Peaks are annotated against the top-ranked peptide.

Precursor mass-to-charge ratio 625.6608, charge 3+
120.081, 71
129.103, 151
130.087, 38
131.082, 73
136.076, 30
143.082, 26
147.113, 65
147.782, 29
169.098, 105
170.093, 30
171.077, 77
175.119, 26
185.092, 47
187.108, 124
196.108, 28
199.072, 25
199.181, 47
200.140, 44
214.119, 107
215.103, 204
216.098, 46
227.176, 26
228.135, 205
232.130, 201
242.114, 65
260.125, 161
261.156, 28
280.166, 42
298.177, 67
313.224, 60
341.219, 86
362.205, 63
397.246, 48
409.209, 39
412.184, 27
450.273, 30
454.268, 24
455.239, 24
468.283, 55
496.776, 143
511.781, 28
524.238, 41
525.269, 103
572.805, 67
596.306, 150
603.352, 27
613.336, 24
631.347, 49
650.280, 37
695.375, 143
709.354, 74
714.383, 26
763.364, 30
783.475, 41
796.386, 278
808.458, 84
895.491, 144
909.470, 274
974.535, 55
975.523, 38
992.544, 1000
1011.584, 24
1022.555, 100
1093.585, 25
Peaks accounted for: -
Proposed peptide: not identified
Observed mass: 1873.961 Da

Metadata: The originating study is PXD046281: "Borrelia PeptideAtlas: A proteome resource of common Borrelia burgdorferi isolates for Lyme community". The biological material was derived from Borreliella burgdorferi. Recorded for this sample: run type: fraction series; strain: B31-5A4; extract: total proteome, high pH reversed-phase fractionation; fraction: fraction 3.